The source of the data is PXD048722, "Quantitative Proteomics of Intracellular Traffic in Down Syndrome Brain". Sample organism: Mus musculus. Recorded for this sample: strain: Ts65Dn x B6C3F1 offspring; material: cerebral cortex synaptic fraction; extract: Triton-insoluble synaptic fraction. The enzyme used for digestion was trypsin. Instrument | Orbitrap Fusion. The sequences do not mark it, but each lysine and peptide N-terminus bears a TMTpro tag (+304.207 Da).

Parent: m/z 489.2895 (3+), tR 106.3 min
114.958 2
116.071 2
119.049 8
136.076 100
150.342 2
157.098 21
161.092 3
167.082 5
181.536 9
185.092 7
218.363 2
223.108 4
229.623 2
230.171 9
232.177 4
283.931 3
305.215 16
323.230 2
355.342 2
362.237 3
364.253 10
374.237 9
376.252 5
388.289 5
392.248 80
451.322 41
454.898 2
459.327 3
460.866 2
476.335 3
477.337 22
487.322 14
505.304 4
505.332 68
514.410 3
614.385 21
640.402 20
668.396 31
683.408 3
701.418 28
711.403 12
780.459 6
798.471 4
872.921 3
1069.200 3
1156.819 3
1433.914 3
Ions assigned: 451.322 (y1 +K); 614.385 (y2 +Y); 701.418 (y3 +S); 798.471 (y4 +P); 392.248 (b1 +S); 505.332 (b2 +L); 668.396 (b3 +Y); 683.408 (y3-H2O); 780.459 (y4-H2O); 487.322 (b2-H2O); 364.253 (a1); 477.337 (a2); 640.402 (a3); 157.098 (int. PS-CO); 167.082 (int. PS-H2O); 185.092 (int. PS); 136.076 (immonium Y); 305.215 (whole tag)
ID: SLYPSYK
Estimated confidence: 99%
Precursor mass error: -0.5 ppm | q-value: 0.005 | Protein match: Guanine deaminase (Gda, Q9R111) | Position in protein: 253-259